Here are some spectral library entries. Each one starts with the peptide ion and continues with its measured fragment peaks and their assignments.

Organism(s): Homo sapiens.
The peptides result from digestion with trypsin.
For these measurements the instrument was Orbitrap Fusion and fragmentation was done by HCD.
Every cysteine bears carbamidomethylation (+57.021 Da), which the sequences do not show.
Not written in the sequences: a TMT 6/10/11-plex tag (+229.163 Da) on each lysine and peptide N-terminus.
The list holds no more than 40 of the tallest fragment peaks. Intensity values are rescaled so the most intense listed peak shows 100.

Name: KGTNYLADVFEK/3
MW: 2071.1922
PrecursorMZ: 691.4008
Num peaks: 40
173.456 42
230.170 36 whole tag
248.181 19
345.198 12
376.275 37 y1
430.273 16 b4++
497.808 37
505.318 23 y2
507.316 8
511.305 11
511.805 41 b5++
554.351 18
563.301 8
568.348 51 b6++
603.866 27 b7++
652.387 51 y3
660.875 11
661.380 100 b8++
685.400 9 precursor-H2O+++
685.737 14 precursor-H2O+++ 13C
710.914 33 b9++
714.961 8
751.457 25 y4
762.397 9
866.483 30 y5
868.869 9
875.481 8
937.521 44 y6
957.542 13
958.042 46
1037.605 8
1050.605 10 y7
1097.474 8
1207.730 27
1208.725 52
1211.734 24
1223.658 9
1224.665 20
1227.678 17
1321.748 9 b8
P(correct): 90%

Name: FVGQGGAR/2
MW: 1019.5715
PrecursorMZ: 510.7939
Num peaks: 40
110.071 13
120.081 14 immonium F
158.092 19 y1-NH3
175.119 49 y1
230.170 51 whole tag
248.181 41
284.176 11
288.203 16
343.172 10 y4-NH3
348.697 20
349.243 11 a1
358.878 13
359.708 10
376.276 15
377.238 23 b1
410.745 11
439.256 27
476.307 18 b2
479.282 27
481.258 11
501.791 14 precursor-H2O++
502.269 62
516.314 14
533.329 13 b3
545.279 23 y6
551.812 15
644.348 33 y7
661.389 16 b4
718.411 13 b5
775.432 32 b6
789.411 13
791.417 27
825.451 14
846.476 17 b7
847.426 12
858.468 16
862.454 75
863.456 80
866.461 100
922.468 13
P(correct): 99%

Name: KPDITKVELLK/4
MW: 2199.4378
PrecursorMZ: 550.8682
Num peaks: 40
136.076 8
143.118 10
173.453 4
173.463 5
230.170 22 whole tag
237.168 19
256.202 10
280.220 13
294.218 19 b1++
376.276 25 y1
400.257 27 b3++
442.820 38
472.326 5
473.329 100
489.359 7 y2
533.675 12 b8+++
546.368 4 precursor-H2O++++
555.375 31
571.368 5 b9+++
587.428 5 b1
602.445 7 y3
622.911 8
636.908 29
644.937 4 y7++
657.764 8
658.389 4
676.106 4
681.445 16
681.779 49
686.443 14
701.477 29 y8++
731.490 7 y4
743.956 42
752.468 9
793.988 12
807.518 30 y10++
807.984 42
818.420 21
931.505 7
946.609 4
P(correct): 99%

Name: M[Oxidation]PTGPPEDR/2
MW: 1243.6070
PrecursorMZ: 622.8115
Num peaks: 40
110.071 1
149.536 2
149.542 2
149.550 5
149.556 2
149.563 2
173.457 4
175.119 11 y1
230.170 6 whole tag
248.181 4
260.205 2
285.212 3
290.146 8 y2
313.207 5
377.206 5 b1
568.329 3 b4-CH4SO
568.797 2
577.298 1
581.808 1
590.311 4
590.812 100 precursor-CH4SO++
613.294 2 y5
613.805 1 precursor-H2O++
615.300 3
632.328 3 b4
670.316 3 y6
866.400 3
868.417 16 y8
891.479 5 b7-CH4SO
951.449 3
955.478 1 b7
1006.505 6 b8-CH4SO
1022.485 2
1023.491 4
1024.496 4
1026.499 5
1070.503 2 b8
1087.472 2
1088.488 2
1089.487 2
P(correct): 99%